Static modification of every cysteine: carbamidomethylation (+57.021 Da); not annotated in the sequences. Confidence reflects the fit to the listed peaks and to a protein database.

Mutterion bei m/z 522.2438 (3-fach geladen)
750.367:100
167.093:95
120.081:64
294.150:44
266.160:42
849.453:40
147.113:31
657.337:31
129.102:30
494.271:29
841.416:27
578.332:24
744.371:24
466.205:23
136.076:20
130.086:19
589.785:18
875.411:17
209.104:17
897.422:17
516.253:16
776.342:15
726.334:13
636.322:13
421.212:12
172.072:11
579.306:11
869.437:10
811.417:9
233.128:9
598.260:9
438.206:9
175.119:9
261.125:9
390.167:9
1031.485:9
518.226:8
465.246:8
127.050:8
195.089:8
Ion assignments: y1 +R (175.12), y6 (776.34), y7 +V (875.41), y7(2+) (438.21), y9 +GV (1031.49), y9(2+) (516.25), y10(2+) +F (589.79), b3 +GGG (172.07), Imm-F (120.08)
Proposed peptides: {"GGGGGTFGVVM[Oxidation]ESTHR": 0.90}
Formula: C64H101N21O23S
Calculated monoisotopic mass: 1563.7100 Da
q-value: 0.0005
Taxon: Aspergillus oryzae
Precursor neutral mass: 1563.710 Da
Order taken from the database: G4-T6, G8-V9, M11-H15
Probably mixed in: AHPYEQPSYGVYR (3+), giving b2 (209.10), y4 (494.27), b5 (598.26), y5 (657.34), y6 (744.37)

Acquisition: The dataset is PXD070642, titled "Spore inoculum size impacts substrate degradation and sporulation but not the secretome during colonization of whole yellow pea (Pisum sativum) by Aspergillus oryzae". Species listed for the study: Lathyrus oleraceus and Aspergillus oryzae RIB40. Aqueous extracts of colonized peas; SDC lysis, TCEP/CAA reduction-alkylation, Lys-C/trypsin digestion, C18 cleanup; nanoLC C18 85 min gradient, Orbitrap Exploris 480 DDA HCD, technical triplicates. The sample: material: aqueous extract of colonized pea; time: 7 days; medium: whole yellow pea (solid-state fermentation). The digesting enzyme was trypsin. The experiment used Orbitrap Exploris 480 as its mass spectrometer.